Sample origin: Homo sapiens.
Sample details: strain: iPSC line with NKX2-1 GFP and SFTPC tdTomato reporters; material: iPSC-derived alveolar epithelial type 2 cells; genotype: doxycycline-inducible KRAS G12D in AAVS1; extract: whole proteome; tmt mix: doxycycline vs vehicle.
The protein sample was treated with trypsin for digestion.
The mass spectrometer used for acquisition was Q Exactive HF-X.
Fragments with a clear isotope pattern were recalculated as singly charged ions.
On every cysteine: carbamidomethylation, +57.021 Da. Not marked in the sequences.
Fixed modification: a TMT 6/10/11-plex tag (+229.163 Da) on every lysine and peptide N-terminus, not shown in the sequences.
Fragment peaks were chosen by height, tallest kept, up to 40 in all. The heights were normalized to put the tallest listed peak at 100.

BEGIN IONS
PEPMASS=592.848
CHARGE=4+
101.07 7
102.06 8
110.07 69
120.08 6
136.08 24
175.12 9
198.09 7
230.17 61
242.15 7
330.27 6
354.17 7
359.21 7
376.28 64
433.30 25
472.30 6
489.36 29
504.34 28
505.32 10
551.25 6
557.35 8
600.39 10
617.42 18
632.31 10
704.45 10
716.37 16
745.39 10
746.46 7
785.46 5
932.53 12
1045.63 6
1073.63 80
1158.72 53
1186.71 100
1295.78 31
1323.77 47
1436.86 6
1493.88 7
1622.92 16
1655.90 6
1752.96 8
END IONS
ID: ELEDKIHLGEEQLK
Probability: 0.99
PTMs: only the fixed ones
Chemical formula: C97[13C]12H181N22[15N]3O32
Matched intensity: 78%
Backbone bonds with an ion: 12 of 13
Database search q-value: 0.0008
Taxon: Homo sapiens
Neutral mass: 2367.363 Da
Peak annotations: Imm-Q at 101.07; Imm-E at 102.06; Imm-H at 110.07; tag ion at 230.17; QL internal at 242.15; b1 at 359.21; y1 at 376.28; b2 at 472.30; y2 at 489.36; y3-NH3 at 600.39; y3 at 617.42; b4 at 716.37; y4 at 746.46; y6 at 932.53; a5 at 1045.63; b5 at 1073.63; a6 at 1158.72; b6 at 1186.71; a7 at 1295.78; b7 at 1323.77; b8 at 1436.86; b9 at 1493.88; b10 at 1622.92